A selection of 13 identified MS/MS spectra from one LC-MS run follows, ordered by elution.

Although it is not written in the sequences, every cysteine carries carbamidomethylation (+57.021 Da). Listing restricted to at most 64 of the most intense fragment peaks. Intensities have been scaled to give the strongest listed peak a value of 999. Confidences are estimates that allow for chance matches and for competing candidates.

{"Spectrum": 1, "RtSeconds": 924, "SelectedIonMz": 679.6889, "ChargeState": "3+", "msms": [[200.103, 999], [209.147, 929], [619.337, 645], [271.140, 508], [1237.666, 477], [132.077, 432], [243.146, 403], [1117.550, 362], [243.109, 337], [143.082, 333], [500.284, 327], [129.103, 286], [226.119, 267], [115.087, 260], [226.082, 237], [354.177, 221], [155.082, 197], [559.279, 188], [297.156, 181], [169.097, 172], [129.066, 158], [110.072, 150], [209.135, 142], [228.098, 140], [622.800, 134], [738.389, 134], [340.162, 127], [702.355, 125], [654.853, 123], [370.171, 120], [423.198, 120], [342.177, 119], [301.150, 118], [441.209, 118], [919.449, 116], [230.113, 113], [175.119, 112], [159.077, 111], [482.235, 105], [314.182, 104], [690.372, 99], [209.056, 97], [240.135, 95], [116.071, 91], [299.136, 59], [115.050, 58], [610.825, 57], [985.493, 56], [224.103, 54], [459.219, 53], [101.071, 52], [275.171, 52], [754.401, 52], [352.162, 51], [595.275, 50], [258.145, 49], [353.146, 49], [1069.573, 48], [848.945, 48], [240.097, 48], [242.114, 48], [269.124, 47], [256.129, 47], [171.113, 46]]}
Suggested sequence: AAGAASTGAAAPAGQQQKPQQK
Probability correct: 0.99
Other candidates: -
Calculated mass: 2036.0399 Da; Error: +2.4 ppm
Ion assignments: 200.103 is b3; 619.337 is y11²⁺; 271.140 is b4; 1237.666 is y11; 243.146 is a4; 143.082 is b2; 500.284 is y4; 129.103 is y1-H2O; 226.119 is internal-PAG; 115.087 is a2; 354.177 is internal-PQQ; 297.156 is internal-APAG; 654.853 is y12²⁺; 342.177 is b5; 301.150 is internal-TGAA; 230.113 is internal-AAS; 482.235 is internal-PAGQQ; 314.182 is a5; 690.372 is y13²⁺; 240.135 is internal-AAP; 610.825 is y11-NH3²⁺; 101.071 is Q immonium; 275.171 is y2; 754.401 is y15²⁺; 258.145 is y2-NH3; 1069.573 is y9

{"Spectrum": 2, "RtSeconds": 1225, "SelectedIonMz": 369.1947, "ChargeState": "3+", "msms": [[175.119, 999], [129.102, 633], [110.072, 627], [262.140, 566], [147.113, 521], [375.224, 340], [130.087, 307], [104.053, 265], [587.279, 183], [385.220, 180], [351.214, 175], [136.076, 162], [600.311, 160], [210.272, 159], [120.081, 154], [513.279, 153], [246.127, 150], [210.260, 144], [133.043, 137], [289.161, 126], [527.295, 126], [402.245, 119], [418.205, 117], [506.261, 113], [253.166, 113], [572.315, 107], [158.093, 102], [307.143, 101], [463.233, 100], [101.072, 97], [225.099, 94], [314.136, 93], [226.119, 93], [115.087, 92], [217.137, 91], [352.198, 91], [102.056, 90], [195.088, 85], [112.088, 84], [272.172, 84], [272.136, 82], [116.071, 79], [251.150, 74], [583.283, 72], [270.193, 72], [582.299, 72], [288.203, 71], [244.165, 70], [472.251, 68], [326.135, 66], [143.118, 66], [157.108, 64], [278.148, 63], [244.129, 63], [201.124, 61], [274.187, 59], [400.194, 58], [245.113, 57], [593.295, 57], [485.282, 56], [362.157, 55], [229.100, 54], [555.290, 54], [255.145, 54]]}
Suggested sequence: IRDQSMIDK
Probability correct: 0.99
Other candidates: -
Calculated mass: 1104.5597 Da; Error: +2.3 ppm
Ion assignments: 129.102 is y1-H2O; 262.140 is y2; 147.113 is y1; 375.224 is y3; 130.087 is y1-NH3; 104.053 is M immonium; 385.220 is b3; 600.311 is b5; 513.279 is b4; 506.261 is y4; 253.166 is b2-NH3; 572.315 is a5; 101.072 is Q immonium; 112.088 is R-NH3 immonium; 583.283 is b5-NH3; 270.193 is b2; 582.299 is b5-H2O; 244.129 is y2-H2O; 400.194 is internal-RDQ; 245.113 is y2-NH3; 593.295 is y5; 485.282 is a4

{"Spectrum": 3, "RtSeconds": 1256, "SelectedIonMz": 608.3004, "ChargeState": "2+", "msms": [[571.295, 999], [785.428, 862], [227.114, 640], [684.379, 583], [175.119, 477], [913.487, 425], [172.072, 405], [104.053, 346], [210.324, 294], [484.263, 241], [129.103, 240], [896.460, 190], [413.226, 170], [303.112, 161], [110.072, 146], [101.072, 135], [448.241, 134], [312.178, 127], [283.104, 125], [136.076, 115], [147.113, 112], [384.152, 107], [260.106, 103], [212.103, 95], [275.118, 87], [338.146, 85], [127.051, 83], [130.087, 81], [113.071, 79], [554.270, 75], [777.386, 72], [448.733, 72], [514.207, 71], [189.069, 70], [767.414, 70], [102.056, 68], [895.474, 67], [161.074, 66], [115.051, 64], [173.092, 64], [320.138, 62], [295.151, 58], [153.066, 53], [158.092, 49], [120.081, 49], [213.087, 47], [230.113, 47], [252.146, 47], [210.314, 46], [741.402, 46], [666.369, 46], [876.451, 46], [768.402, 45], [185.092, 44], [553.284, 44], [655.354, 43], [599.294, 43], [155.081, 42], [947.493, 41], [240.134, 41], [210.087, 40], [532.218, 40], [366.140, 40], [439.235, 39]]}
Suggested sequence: GGGMQTISATHR
Probability correct: 0.99
Other candidates: -
Calculated mass: 1214.5826 Da; Error: +3.0 ppm
Ion assignments: 571.295 is y5; 785.428 is y7; 684.379 is y6; 175.119 is y1; 913.487 is y8; 172.072 is b3; 104.053 is M immonium; 484.263 is y4; 896.460 is y8-NH3; 413.226 is y3; 303.112 is b4; 110.072 is H immonium; 101.072 is Q immonium; 448.241 is y8-H2O²⁺; 312.178 is y2; 260.106 is internal-MQ; 212.103 is internal-QT-H2O; 275.118 is a4; 554.270 is y5-NH3; 448.733 is y8-NH3²⁺; 514.207 is b6-H2O; 189.069 is internal-GM; 767.414 is y7-H2O; 895.474 is y8-H2O; 161.074 is internal-GM-CO; 115.051 is b2; 173.092 is internal-AT; 295.151 is y2-NH3; 158.092 is y1-NH3; 230.113 is internal-QT; 666.369 is y6-H2O; 768.402 is y7-NH3; 553.284 is y5-H2O; 599.294 is parent-H2O²⁺; 155.081 is internal-AT-H2O; 532.218 is b6

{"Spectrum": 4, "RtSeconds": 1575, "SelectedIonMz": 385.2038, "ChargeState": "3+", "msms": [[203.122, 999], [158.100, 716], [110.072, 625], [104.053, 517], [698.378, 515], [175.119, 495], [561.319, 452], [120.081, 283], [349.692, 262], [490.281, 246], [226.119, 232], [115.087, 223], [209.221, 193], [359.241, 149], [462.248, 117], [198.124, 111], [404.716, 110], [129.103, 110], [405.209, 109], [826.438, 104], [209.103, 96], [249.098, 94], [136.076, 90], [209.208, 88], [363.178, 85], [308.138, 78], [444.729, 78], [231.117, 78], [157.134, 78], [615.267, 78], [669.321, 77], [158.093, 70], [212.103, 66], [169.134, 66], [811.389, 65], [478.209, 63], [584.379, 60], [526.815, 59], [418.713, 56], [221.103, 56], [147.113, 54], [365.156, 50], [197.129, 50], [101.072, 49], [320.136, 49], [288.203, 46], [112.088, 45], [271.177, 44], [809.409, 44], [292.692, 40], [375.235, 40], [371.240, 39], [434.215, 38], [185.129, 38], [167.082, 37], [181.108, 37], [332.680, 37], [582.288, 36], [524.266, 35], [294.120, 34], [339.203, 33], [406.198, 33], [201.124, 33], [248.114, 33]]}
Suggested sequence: MVPQHAMALR
Probability correct: 0.99
Other candidates: -
Calculated mass: 1152.5896 Da; Error: -0.0 ppm
Ion assignments: 203.122 is a2; 110.072 is H immonium; 104.053 is M immonium; 698.378 is y6; 175.119 is y1; 561.319 is y5; 349.692 is y6²⁺; 490.281 is y4; 226.119 is internal-PQ; 359.241 is y3; 462.248 is y8²⁺; 198.124 is internal-PQ-CO; 405.209 is y7-NH3²⁺; 826.438 is y7; 209.103 is internal-HA; 363.178 is internal-PQH; 231.117 is b2; 157.134 is internal-AL-CO; 158.093 is y1-NH3; 169.134 is internal-VP-CO; 197.129 is internal-VP; 101.072 is Q immonium; 288.203 is y2; 112.088 is R-NH3 immonium; 271.177 is y2-NH3; 809.409 is y7-NH3; 434.215 is internal-PQHA; 185.129 is internal-AL; 181.108 is internal-HA-CO

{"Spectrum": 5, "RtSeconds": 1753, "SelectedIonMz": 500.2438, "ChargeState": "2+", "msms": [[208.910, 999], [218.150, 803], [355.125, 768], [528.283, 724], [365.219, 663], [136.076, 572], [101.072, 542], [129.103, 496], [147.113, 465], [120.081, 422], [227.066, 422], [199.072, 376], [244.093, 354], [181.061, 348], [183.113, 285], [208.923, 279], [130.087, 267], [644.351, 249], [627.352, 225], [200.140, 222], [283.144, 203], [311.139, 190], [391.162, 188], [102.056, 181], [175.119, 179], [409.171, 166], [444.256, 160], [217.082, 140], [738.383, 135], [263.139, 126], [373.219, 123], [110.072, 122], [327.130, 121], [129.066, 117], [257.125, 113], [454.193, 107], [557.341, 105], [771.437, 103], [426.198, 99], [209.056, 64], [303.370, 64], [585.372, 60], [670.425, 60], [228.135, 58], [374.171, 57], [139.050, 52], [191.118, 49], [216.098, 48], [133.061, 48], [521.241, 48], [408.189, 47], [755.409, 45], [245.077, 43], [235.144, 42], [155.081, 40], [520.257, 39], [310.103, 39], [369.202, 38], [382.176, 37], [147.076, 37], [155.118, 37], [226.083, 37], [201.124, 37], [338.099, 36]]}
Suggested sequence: EDQVYFAK
Probability correct: 0.99
Other candidates: -
Calculated mass: 998.4709 Da; Error: +2.1 ppm
Ion assignments: 218.150 is y2; 355.125 is b3-H2O; 528.283 is y4; 365.219 is y3; 136.076 is Y immonium; 101.072 is Q immonium; 129.103 is y1-H2O; 147.113 is y1; 120.081 is F immonium; 227.066 is b2-H2O; 244.093 is internal-DQ; 130.087 is y1-NH3; 627.352 is y5; 200.140 is y2-H2O; 283.144 is internal-YF-CO; 311.139 is internal-YF; 102.056 is a1; 217.082 is a2; 738.383 is y6-NH3; 263.139 is internal-VY; 454.193 is b4-H2O; 228.135 is internal-QV; 216.098 is internal-DQ-CO; 755.409 is y6; 245.077 is b2; 235.144 is internal-VY-CO; 382.176 is internal-YFA; 201.124 is y2-NH3

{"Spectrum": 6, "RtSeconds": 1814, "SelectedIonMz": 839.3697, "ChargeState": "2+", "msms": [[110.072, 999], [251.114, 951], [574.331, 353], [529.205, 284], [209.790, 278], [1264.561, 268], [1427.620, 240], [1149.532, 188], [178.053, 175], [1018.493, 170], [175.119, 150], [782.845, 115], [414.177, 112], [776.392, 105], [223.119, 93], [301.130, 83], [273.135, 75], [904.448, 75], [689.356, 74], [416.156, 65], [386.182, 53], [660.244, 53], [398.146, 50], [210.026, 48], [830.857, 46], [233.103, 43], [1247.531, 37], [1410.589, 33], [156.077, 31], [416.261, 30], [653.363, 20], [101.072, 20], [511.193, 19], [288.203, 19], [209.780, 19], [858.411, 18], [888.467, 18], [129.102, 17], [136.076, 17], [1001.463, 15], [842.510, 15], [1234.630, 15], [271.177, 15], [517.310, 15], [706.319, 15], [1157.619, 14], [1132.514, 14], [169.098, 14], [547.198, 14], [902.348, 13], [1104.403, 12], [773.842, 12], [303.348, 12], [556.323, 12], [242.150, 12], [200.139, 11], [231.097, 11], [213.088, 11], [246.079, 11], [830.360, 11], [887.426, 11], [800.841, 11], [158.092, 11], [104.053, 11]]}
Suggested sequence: (+42.01)-AHYDMNQSDGTQLR
Probability correct: 0.99
Other candidates: -
Calculated mass: 1676.7213 Da; Error: +2.1 ppm
Ion assignments: 110.072 is H immonium; 251.114 is b2; 574.331 is y5; 529.205 is b4; 1264.561 is y11; 1427.620 is y12; 1149.532 is y10; 1018.493 is y9; 175.119 is y1; 782.845 is y13²⁺; 414.177 is b3; 776.392 is y7; 223.119 is a2; 301.130 is internal-HY; 273.135 is internal-HY-CO; 904.448 is y8; 689.356 is y6; 416.156 is internal-HYD; 386.182 is a3; 660.244 is b5; 830.857 is parent-NH3²⁺; 233.103 is b2-H2O; 1247.531 is y11-NH3; 1410.589 is y12-NH3; 416.261 is y3; 101.072 is Q immonium; 511.193 is b4-H2O; 288.203 is y2; 136.076 is Y immonium; 1001.463 is y9-NH3; 271.177 is y2-NH3; 517.310 is y4; 1132.514 is y10-NH3; 547.198 is internal-HYDM; 902.348 is b7; 1104.403 is b9; 773.842 is y13-H2O²⁺; 556.323 is y5-H2O; 242.150 is internal-QL; 830.360 is parent-H2O²⁺; 887.426 is y8-NH3; 158.092 is y1-NH3; 104.053 is M immonium

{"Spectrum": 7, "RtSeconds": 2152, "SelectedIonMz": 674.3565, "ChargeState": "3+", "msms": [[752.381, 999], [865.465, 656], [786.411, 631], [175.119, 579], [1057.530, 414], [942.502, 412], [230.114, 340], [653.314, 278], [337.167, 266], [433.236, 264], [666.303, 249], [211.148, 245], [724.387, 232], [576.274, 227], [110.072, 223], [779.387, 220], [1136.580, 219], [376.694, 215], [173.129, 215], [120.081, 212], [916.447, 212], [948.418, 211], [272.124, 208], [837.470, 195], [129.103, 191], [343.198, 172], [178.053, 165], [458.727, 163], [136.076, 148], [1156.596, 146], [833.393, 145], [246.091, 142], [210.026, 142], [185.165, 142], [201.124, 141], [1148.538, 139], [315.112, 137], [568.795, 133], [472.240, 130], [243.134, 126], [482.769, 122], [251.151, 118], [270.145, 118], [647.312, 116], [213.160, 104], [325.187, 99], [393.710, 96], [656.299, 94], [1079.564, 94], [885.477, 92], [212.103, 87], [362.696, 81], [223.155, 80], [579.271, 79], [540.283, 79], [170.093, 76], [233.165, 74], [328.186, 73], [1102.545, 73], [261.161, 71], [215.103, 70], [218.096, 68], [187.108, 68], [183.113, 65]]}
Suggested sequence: RPGGGGGGGVIVDGVLPNSAER
Probability correct: 0.90
Other candidates: -
Calculated mass: 2020.0450 Da; Error: +1.3 ppm
Ion assignments: 752.381 is b10; 865.465 is b11; 786.411 is y7; 175.119 is y1; 1057.530 is y10; 942.502 is y9; 653.314 is b9; 337.167 is y6²⁺; 433.236 is b11²⁺; 724.387 is a10; 576.274 is y5; 1136.580 is b14; 376.694 is b10²⁺; 272.124 is internal-VDG; 837.470 is a11; 1156.596 is y11; 185.165 is internal-VI-CO; 568.795 is b14²⁺; 482.769 is b12²⁺; 213.160 is internal-VI; 325.187 is internal-LPN; 393.710 is y7²⁺; 656.299 is y6-NH3; 1079.564 is b13; 885.477 is y8; 212.103 is internal-PN; 540.283 is b13²⁺; 328.186 is internal-IVD; 215.103 is internal-VD; 187.108 is internal-VD-CO

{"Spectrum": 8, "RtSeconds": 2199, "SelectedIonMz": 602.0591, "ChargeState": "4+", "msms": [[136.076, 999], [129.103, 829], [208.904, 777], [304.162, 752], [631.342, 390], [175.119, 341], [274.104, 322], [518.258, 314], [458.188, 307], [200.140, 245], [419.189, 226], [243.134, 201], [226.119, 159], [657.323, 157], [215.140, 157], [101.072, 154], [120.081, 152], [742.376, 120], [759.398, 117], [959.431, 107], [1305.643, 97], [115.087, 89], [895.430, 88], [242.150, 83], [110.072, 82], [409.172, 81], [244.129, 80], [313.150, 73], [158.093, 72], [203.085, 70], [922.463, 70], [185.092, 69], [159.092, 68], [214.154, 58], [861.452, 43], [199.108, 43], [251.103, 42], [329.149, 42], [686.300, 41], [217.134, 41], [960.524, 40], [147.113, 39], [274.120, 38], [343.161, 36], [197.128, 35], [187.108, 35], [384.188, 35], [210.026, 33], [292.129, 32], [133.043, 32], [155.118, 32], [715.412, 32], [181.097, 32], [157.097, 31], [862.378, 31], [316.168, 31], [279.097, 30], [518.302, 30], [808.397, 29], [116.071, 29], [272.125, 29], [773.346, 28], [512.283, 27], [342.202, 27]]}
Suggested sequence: AKPSSADPFAKPQSAYQLVDER
Probability correct: 0.90
Other candidates: -
Calculated mass: 2404.2023 Da; Error: +2.1 ppm
Ion assignments: 136.076 is Y immonium; 304.162 is y2; 631.342 is y5; 175.119 is y1; 274.104 is internal-SAD; 518.258 is y4; 458.188 is internal-PSSAD; 200.140 is b2; 419.189 is y3; 226.119 is internal-PQ; 657.323 is b7; 101.072 is Q immonium; 120.081 is F immonium; 742.376 is b15²⁺; 759.398 is y6; 1305.643 is y11; 242.150 is internal-QL; 313.150 is internal-PQS; 158.093 is y1-NH3; 922.463 is y7; 185.092 is internal-PS; 214.154 is internal-QL-CO; 343.161 is internal-PSSA; 384.188 is internal-PQSA; 292.129 is internal-YQ; 157.097 is internal-PS-CO; 316.168 is internal-PFA; 272.125 is internal-PSS

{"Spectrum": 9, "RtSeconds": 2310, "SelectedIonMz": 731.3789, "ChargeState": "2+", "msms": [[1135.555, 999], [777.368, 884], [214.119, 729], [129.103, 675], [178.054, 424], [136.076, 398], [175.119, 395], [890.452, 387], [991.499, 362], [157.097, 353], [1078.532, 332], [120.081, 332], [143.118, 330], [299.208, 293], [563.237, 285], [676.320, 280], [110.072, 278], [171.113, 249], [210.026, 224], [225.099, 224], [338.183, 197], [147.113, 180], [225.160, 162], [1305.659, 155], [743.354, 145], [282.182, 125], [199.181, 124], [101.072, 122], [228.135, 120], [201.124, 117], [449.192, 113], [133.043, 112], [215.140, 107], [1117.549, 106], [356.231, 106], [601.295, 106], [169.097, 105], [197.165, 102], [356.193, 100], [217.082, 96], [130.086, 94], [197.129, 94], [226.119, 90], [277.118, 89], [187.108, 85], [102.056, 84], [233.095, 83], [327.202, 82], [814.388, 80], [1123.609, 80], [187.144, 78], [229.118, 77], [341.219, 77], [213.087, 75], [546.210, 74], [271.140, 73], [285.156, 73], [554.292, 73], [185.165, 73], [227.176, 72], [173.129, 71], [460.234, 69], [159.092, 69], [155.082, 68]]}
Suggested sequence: GVGLGSTITLNCNR
Probability correct: 0.99
Other candidates: -
Calculated mass: 1460.7406 Da; Error: +1.8 ppm
Ion assignments: 1135.555 is y10; 777.368 is y6; 214.119 is b3; 129.103 is a2; 175.119 is y1; 890.452 is y7; 991.499 is y8; 157.097 is b2; 1078.532 is y9; 143.118 is internal-GL-CO; 299.208 is a4; 563.237 is y4; 676.320 is y5; 171.113 is internal-GL; 1305.659 is y12; 228.135 is internal-LN; 449.192 is y3; 133.043 is C(cam) immonium; 215.140 is internal-TI; 1117.549 is y10-H2O; 197.129 is internal-TI-H2O; 327.202 is b4; 187.144 is internal-TI-CO; 546.210 is y4-NH3; 554.292 is b7-H2O

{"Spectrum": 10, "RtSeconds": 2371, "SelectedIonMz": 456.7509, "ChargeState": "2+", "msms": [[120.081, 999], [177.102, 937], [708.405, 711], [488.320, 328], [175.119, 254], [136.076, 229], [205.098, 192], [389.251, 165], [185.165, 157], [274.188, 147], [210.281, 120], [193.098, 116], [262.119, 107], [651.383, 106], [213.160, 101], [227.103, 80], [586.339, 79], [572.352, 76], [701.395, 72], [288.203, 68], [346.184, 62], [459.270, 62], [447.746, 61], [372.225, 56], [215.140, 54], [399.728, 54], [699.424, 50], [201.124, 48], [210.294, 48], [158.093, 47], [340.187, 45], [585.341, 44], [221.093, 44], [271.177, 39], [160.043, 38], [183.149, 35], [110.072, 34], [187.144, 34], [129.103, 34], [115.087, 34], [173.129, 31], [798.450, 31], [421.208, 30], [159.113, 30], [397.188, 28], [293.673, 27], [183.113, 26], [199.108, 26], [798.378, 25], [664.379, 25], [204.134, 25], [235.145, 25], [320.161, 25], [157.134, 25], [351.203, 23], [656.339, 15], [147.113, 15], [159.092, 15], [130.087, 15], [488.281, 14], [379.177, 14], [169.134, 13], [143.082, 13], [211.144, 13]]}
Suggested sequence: GFGYVTLR
Probability correct: 0.99
Other candidates: -
Calculated mass: 911.4865 Da; Error: +0.8 ppm
Ion assignments: 120.081 is F immonium; 177.102 is a2; 708.405 is y6; 488.320 is y4; 175.119 is y1; 136.076 is Y immonium; 205.098 is b2; 389.251 is y3; 193.098 is internal-GY-CO; 262.119 is b3; 651.383 is y5; 288.203 is y2; 447.746 is parent-H2O²⁺; 372.225 is y3-NH3; 215.140 is internal-TL; 201.124 is internal-VT; 158.093 is y1-NH3; 221.093 is internal-GY; 271.177 is y2-NH3; 187.144 is internal-TL-CO; 173.129 is internal-VT-CO; 421.208 is internal-GYVT; 183.113 is internal-VT-H2O; 320.161 is internal-GYV

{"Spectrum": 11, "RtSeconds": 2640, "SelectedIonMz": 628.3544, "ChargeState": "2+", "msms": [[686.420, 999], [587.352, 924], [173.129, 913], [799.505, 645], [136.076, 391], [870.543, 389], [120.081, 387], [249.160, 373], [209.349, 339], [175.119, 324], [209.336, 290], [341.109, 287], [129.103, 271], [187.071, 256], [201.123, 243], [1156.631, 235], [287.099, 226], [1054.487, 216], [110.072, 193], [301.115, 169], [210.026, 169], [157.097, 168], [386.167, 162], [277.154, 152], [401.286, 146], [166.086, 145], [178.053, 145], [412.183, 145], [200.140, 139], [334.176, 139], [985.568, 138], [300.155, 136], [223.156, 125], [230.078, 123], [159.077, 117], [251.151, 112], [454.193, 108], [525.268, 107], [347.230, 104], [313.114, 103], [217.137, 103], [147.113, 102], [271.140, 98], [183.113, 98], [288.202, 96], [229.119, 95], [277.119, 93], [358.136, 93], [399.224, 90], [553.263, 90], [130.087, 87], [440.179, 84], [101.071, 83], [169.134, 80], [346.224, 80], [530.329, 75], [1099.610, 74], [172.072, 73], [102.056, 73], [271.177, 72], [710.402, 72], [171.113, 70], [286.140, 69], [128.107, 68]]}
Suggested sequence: VGNDALVGEIIR
Probability correct: 0.99
Other candidates: -
Calculated mass: 1254.6932 Da; Error: +0.8 ppm
Ion assignments: 686.420 is y6; 587.352 is y5; 799.505 is y7; 870.543 is y8; 175.119 is y1; 129.103 is a2; 1156.631 is y11; 287.099 is internal-GND; 301.115 is internal-NDA; 157.097 is b2; 386.167 is b4; 401.286 is y3; 985.568 is y9; 300.155 is internal-DAL; 271.140 is b3; 288.202 is y2; 358.136 is internal-GNDA; 399.224 is internal-DALV; 553.263 is b6-NH3; 440.179 is b5-NH3; 530.329 is y4; 1099.610 is y10; 102.056 is E immonium; 271.177 is y2-NH3; 286.140 is internal-VGE

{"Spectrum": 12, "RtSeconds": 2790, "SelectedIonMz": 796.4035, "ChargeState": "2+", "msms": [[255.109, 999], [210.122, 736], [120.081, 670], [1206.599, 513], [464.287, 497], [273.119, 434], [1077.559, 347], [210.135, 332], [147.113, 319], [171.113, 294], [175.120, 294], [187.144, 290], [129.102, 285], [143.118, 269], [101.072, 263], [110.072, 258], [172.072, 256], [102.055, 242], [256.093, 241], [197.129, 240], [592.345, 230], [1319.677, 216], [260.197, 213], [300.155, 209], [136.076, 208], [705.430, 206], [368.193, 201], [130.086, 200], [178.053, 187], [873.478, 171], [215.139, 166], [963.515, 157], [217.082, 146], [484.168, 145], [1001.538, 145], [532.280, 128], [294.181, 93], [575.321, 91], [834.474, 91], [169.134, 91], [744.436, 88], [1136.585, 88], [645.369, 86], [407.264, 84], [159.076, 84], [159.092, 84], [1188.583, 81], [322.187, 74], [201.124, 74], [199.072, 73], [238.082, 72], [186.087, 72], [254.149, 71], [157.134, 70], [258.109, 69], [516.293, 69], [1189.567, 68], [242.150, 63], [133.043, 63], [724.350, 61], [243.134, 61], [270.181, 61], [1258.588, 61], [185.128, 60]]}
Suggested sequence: NGTIENEELQGFLK
Probability correct: 0.99
Other candidates: -
Calculated mass: 1590.7890 Da; Error: +2.2 ppm
Ion assignments: 255.109 is b3-H2O; 120.081 is F immonium; 1206.599 is y10; 464.287 is y4; 273.119 is b3; 1077.559 is y9; 147.113 is y1; 187.144 is internal-TI-CO; 129.102 is y1-H2O; 101.072 is Q immonium; 172.072 is b2; 102.055 is E immonium; 256.093 is b3-NH3; 197.129 is internal-TI-H2O; 592.345 is y5; 1319.677 is y11; 260.197 is y2; 705.430 is y6; 368.193 is b4-H2O; 130.086 is y1-NH3; 215.139 is internal-TI; 963.515 is y8; 575.321 is y5-NH3; 834.474 is y7; 407.264 is y3; 159.076 is internal-GT; 1188.583 is y10-H2O; 186.087 is internal-QG; 1189.567 is y10-NH3; 242.150 is internal-LQ; 243.134 is internal-IE

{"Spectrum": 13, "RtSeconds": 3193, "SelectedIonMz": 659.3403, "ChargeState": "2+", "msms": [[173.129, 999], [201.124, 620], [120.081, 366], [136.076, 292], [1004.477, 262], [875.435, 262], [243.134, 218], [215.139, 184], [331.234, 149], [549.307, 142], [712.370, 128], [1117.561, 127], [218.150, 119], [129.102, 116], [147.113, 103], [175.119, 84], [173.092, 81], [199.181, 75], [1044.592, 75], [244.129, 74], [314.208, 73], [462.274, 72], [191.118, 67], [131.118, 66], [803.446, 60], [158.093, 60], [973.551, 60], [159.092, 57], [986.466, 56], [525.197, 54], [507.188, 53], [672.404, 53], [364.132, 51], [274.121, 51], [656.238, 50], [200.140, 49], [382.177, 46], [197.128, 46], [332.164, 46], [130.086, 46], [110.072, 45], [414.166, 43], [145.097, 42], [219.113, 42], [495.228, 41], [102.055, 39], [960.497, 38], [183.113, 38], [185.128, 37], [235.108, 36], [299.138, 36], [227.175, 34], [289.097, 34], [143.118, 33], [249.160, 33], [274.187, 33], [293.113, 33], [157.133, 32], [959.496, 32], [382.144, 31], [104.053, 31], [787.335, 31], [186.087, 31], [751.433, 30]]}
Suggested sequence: SLIEYYSMLAK
Probability correct: 0.99
Other candidates: -
Calculated mass: 1316.6686 Da; Error: -2.0 ppm
Ion assignments: 173.129 is a2; 201.124 is b2; 136.076 is Y immonium; 1004.477 is y8; 875.435 is y7; 243.134 is internal-IE; 215.139 is internal-IE-CO; 331.234 is y3; 549.307 is y5; 712.370 is y6; 1117.561 is y9; 218.150 is y2; 129.102 is y1-H2O; 147.113 is y1; 199.181 is internal-LI-CO; 314.208 is b3; 462.274 is y4; 986.466 is y8-H2O; 364.132 is internal-YSM-H2O; 200.140 is y2-H2O; 332.164 is internal-SML; 130.086 is y1-NH3; 414.166 is internal-YYS; 495.228 is internal-YSML; 102.055 is E immonium; 183.113 is b2-H2O; 185.128 is internal-LA; 227.175 is internal-LI; 293.113 is internal-EY; 157.133 is internal-LA-CO; 382.144 is internal-YSM; 104.053 is M immonium

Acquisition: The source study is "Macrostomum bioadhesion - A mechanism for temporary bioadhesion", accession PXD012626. organism=Macrostomum lignano. Sample details: strain: DV1; material: tail tissue; extract: deglycosylated. For digestion, trypsin was used. Instrument and fragmentation method: Q Exactive, HCD.